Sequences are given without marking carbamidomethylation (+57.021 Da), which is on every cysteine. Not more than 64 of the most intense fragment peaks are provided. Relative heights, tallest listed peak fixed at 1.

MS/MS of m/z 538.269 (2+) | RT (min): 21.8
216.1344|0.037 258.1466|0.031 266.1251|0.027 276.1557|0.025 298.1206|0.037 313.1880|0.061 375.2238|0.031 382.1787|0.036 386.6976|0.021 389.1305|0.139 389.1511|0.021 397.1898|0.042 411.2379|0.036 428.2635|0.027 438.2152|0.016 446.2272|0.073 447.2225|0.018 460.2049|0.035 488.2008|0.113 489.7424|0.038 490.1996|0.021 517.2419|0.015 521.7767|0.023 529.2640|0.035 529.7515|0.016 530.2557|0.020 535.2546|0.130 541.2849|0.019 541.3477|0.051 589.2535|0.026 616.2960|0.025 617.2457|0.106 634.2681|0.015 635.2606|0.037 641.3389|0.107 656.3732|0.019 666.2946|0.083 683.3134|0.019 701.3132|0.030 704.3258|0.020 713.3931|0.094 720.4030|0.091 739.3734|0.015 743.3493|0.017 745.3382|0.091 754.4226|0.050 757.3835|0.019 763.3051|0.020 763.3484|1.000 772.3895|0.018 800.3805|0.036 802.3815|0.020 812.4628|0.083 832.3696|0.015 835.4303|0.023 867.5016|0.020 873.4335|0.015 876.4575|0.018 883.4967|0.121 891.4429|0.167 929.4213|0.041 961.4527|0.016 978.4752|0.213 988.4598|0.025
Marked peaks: 276.1557 is y2 +EK, 375.2238 is y3 +V, 535.2546 is y4 +C, 666.2946 is y5 +M, 763.3484 is y6 +P, 382.1787 is y6^2, 891.4429 is y7 +K, 446.2272 is y7^2, 978.4752 is y8 +S, 489.7424 is y8^2, 313.1880 is b3 +PSK, 541.2849 is b5 +PM, 701.3132 is b6 +C, 800.3805 is b7 +V, 929.4213 is b8 +E, 258.1466 is y2-H2O, 517.2419 is y4-H2O, 745.3382 is y6-H2O, 873.4335 is y7-H2O, 961.4527 is y8-NH3, 772.3895 is a7, 529.2640 is precursor-H2O^2, 529.7515 is precursor-NH3^2, 216.1344 is SK internal, 389.1305 is PMC internal, 389.1511 is CVE internal, 488.2008 is PMCV internal, 617.2457 is PMCVE internal, 530.2557 is precursor-NH3^2 iso1
Best hit: PSKPMCVEK, 0.99
Elemental formula: C45H78N12O14S2 | Calculated monoisotopic mass: 1074.5202 Da | Cleavages seen: 8 of 8 | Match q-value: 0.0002 | Termini: one end was not made by the enzyme

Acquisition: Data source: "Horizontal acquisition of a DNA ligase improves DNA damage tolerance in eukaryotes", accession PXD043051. The sample derives from Adineta vaga. Experimental condition: material: whole animal soluble protein extract. Digested with trypsin. Instrument: timsTOF Pro.